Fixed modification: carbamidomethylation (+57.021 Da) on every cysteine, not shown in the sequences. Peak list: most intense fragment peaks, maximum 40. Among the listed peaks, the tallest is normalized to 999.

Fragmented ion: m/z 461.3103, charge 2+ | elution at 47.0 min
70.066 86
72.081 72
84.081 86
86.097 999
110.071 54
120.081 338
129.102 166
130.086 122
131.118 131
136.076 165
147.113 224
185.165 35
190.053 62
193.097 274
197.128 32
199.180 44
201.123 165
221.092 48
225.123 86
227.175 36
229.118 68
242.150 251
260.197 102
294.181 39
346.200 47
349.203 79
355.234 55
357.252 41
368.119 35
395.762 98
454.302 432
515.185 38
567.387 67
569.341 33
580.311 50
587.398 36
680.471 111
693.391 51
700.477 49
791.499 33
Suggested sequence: IQILPPLK
Match confidence: high
Not ruled out: none
Elemental formula: C45H80N10O10
Calculated mass: 920.6059 Da
Precursor mass error: +0.2 ppm
Backbone bonds with an ion: 6 of 7
Protein: Synembryn-A (PSYICH_LOCUS5671, A0A9P0CQT9)
Explained peaks: 70.066: immonium P; 84.081: immonium K-NH3; 86.097: immonium L/I; 129.102: y1-H2O+; 130.086: y1-NH3+; 147.113: y1+; 199.180: internal-IL-CO; 225.123: b2-NH3+; 227.175: internal-IL; 242.150: b2+; 260.197: y2+; 355.234: b3+; 357.252: y3+; 454.302: y4+; 567.387: y5+; 680.471: y6+; 791.499: y7-NH3+

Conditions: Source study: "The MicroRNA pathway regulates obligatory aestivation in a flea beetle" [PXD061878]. Origin (species): Psylliodes chrysocephalus. Sample details: material: whole body, adult females (pool of 4). The peptides come from proteins digested with trypsin. Recorded with HCD fragmentation (instrument: Q Exactive).